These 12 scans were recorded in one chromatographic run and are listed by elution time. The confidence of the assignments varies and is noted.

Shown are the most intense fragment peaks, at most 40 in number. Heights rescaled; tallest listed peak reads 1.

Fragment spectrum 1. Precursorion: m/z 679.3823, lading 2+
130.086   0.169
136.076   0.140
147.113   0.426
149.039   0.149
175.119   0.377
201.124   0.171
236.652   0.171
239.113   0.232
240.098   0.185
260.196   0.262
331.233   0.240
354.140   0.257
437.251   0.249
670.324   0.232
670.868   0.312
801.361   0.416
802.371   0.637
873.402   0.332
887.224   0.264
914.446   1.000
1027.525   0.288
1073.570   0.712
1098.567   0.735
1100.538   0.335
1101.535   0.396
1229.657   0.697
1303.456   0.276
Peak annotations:
130.086,y1-NH3
147.113,y1
260.196,y2
331.233,y3
670.868,precursor-NH3++
801.361,b6
914.446,b7
1027.525,b8
1073.570,y9
1098.567,b9
1229.657,y10
Peptide matches:
#1 KK[+27.9949]EEEELIALK (strong)
Modifications: formylation on K2; Error: +0.0 ppm

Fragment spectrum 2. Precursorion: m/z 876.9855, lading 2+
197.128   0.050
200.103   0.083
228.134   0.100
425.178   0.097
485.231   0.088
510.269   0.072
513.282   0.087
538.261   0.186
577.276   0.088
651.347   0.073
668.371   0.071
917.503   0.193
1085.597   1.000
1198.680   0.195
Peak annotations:
200.103,b3
228.134,internal-NI
425.178,b5-NH3
538.261,b6-NH3
651.347,b7-NH3
668.371,b7
917.503,y10
1085.597,y12
1198.680,y13
Peptide matches:
#1 GAAQNIIPASTGAAK[+27.9949]AVGK (very weak)

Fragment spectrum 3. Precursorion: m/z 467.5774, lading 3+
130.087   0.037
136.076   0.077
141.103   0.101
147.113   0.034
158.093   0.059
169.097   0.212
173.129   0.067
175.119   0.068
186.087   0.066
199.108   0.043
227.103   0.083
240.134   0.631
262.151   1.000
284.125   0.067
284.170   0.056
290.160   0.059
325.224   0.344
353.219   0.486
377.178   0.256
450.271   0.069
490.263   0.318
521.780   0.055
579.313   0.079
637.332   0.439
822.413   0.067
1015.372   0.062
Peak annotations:
141.103,a2
158.093,y1-NH3
169.097,b2
175.119,y1
186.087,internal-GQ
199.108,internal-PE-CO
227.103,internal-PE
240.134,b3
262.151,y2
284.125,internal-PEG
325.224,a4
353.219,b4
377.178,y3
450.271,b5
490.263,y4
579.313,b6
637.332,y5
822.413,y7
Peptide matches:
#1 PAAIPEGQFIDSR (very strong)
Modifications: none; Error: +0.6 ppm

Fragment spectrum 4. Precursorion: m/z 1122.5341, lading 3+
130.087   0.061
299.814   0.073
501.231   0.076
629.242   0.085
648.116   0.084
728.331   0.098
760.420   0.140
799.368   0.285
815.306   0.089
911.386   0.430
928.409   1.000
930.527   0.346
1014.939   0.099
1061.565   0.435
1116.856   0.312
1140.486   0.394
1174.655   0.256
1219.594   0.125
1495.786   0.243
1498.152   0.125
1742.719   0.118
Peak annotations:
130.087,y1-NH3
629.242,internal-PDGTEE
728.331,b5
760.420,y7
799.368,b6
911.386,b7-NH3
928.409,b7
930.527,y9
1014.939,b18++
1061.565,y10
1116.856,precursor-NH3+++
1140.486,b9
1174.655,y11
1219.594,y23++
1495.786,y14
1742.719,b15
Peptide matches:
#1 [+57.0215]-QREEQAEPDGTEEADKSAYLMGLNSADLLK (weak)

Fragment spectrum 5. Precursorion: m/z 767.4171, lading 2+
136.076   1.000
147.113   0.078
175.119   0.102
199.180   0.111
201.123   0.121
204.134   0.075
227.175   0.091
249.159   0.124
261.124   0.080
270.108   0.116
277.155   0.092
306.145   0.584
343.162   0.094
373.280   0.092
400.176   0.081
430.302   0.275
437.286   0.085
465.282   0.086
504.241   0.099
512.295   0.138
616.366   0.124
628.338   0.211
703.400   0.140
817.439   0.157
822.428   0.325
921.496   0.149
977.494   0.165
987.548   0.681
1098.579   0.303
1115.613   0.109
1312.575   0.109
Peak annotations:
136.076,imm Y
147.113,y1
199.180,internal-LL-CO
227.175,internal-LL
249.159,internal-YL-CO
277.155,internal-YL
306.145,b3
373.280,y3
616.366,y5
703.400,y6
817.439,y7
987.548,y9
1098.579,y10-NH3
1115.613,y10
Peptide matches:
#1 AAYLQGLNSAD[+57.0215]LLK (weak)
#2 AAYLQGLNSADLLK[+57.0215] (very weak)
Localization is not certain.

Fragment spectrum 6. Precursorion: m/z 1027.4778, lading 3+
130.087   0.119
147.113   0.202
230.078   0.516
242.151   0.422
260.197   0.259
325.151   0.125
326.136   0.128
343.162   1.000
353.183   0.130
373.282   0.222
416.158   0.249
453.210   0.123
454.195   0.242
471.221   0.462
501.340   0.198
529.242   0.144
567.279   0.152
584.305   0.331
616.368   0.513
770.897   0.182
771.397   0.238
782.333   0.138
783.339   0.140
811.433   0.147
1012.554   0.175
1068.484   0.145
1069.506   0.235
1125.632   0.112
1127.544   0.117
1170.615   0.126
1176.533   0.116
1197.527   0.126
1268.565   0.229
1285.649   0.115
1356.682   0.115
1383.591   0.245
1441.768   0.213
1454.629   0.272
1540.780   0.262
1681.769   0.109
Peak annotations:
130.087,y1-NH3
147.113,y1
230.078,b2
242.151,internal-LQ
260.197,y2
325.151,b3-H2O
326.136,b3-NH3
343.162,b3
373.282,y3
453.210,b4-H2O
454.195,b4-NH3
471.221,b4
584.305,b5
811.433,b7
Peptide matches:
#1 NDLQLQVQSETEN[+0.9840]LM[+15.9949]DAEERC[+57.0215]EGLIK with an M+1 precursor (moderate)
#2 NDLQLQVQ[+0.9840]SETENLM[+15.9949]DAEERC[+57.0215]EGLIK with an M+1 precursor (very weak)
Taxon: Mus musculus

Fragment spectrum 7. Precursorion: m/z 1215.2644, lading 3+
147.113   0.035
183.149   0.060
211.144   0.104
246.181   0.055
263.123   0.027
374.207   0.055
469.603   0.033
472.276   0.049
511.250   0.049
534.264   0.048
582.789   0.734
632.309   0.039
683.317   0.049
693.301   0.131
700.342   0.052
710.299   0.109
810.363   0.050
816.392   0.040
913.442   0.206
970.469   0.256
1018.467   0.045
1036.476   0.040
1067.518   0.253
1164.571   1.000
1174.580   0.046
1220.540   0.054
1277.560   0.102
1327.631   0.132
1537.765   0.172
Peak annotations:
147.113,y1
183.149,internal-PI-CO
211.144,internal-PI
246.181,y2
374.207,internal-PIY
472.276,y4
511.250,internal-PAVAGD
534.264,y10++
582.789,y11++
632.309,y5
683.317,b8-NH3
700.342,b8
816.392,y7
913.442,y8
970.469,y9
1067.518,y10
1164.571,y11
1327.631,y12
1537.765,y14
Peptide matches:
#1 AMAINAAGIGP[+15.9949]PSEPSDPAVAGDPIYPPGPPSC[+57.0215]PEVK with an M+1 precursor (very weak)
#2 AMAINAAGIGPP[+15.9949]SEPSDPAVAGDPIYPPGPPSC[+57.0215]PEVK with an M+1 precursor (very weak)
#3 AMAINAAGIGPPSEP[+15.9949]SDPAVAGDPIYPPGPPSC[+57.0215]PEVK with an M+1 precursor (very weak)
#4 AMAINAAGIGPPSEPSDP[+15.9949]AVAGDPIYPPGPPSC[+57.0215]PEVK with an M+1 precursor (very weak)
Localization is not certain.
Taxon: Mus musculus

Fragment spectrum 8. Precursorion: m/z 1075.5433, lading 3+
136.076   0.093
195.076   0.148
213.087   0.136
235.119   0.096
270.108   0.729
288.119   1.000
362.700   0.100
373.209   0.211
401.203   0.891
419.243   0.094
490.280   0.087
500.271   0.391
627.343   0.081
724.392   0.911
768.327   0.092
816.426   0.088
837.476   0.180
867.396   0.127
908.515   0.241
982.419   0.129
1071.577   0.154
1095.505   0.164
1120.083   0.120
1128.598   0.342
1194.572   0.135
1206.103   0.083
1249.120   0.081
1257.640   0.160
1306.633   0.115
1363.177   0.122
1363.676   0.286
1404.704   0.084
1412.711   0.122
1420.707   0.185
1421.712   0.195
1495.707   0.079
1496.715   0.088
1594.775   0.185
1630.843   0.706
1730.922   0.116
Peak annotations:
136.076,imm Y
213.087,b2-H2O
235.119,internal-PH
270.108,b3-H2O
288.119,b3
362.700,y6++
373.209,a4
401.203,b4
419.243,y3
490.280,y4
500.271,b5
627.343,y5
724.392,y6
837.476,y7
908.515,y8
1071.577,y9
1128.598,y10
1194.572,b23++
1249.120,y23++
1257.640,y11
1306.633,y24++
1363.177,y25++
1363.676,y25++ isotope
1412.711,y26++
1420.707,y12
1421.712,y12 isotope
1495.707,b15
1496.715,b15 isotope
1594.775,b16
1630.843,y14
Peptide matches:
#1 [+27.9949]-TTGIVLDSGDGVTHNVPIYEGYALPHAIMR (strong)
Modifications: formylation on the N-terminus; Error: +3.4 ppm

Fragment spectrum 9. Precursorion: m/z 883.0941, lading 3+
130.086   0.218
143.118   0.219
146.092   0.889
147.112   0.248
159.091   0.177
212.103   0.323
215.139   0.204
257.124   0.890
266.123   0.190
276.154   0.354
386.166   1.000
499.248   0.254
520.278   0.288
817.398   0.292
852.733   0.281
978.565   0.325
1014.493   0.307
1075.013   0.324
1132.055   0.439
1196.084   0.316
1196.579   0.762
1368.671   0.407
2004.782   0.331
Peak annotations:
130.086,y1-NH3
147.112,y1
159.091,imm W
257.124,b2
266.123,internal-HQ
276.154,y2
386.166,b3
499.248,b4
520.278,y4
817.398,y13++
1014.493,b8
1075.013,y17++
1196.084,y19++
1196.579,y19++ isotope
1368.671,y11
Peptide matches:
#1 [+57.0215]-AQELSEWIHQLESEKFDLMEK (weak)

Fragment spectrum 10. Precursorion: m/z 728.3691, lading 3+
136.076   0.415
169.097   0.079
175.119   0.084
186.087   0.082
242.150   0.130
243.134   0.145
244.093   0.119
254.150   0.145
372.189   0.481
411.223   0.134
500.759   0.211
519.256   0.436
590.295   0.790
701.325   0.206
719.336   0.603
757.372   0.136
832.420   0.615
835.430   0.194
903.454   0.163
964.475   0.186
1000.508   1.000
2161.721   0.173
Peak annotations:
169.097,internal-PA
186.087,internal-AN
242.150,internal-QI
243.134,internal-LE
244.093,internal-DQ
254.150,b3-H2O
372.189,y4
411.223,internal-PALE
500.759,y10++
519.256,y5
590.295,y6
701.325,y7-H2O
719.336,y7
757.372,b7
832.420,y8
903.454,y9
1000.508,y10
Peptide matches:
#1 GTLEDQIIQANPALEAFGN[-17.0265]AK (weak)

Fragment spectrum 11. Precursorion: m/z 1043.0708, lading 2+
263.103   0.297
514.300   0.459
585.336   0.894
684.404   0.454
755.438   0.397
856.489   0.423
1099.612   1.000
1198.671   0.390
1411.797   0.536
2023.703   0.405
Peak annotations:
263.103,b2
514.300,y4
585.336,y5
684.404,y6
755.438,y7
856.489,y8
1099.612,y10
1198.671,y11
1411.797,y14
Peptide matches:
#1 DFLAGGIAAAVSK[+27.9949]TAVAPIER (weak)

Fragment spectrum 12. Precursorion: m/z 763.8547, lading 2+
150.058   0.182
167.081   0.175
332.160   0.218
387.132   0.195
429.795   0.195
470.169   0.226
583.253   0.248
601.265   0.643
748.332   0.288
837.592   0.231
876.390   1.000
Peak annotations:
150.058,y1
332.160,internal-PSF
387.132,b3
470.169,b4-H2O
583.253,b5-H2O
601.265,b5
748.332,b6
876.390,b7
Peptide matches:
#1 C[+57.0215]PETLFQPSFIGM (strong)
Modifications: carbamidomethylation on C1; Error: +0.2 ppm

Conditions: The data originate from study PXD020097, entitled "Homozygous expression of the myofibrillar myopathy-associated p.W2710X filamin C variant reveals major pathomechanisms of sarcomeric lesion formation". Derived from Mus musculus. Conditions of this sample: material: soleus muscle fiber sarcoplasm, laser-microdissected; extract: tryptic digest. Protein digestion was performed with trypsin. Instrument used: Q Exactive.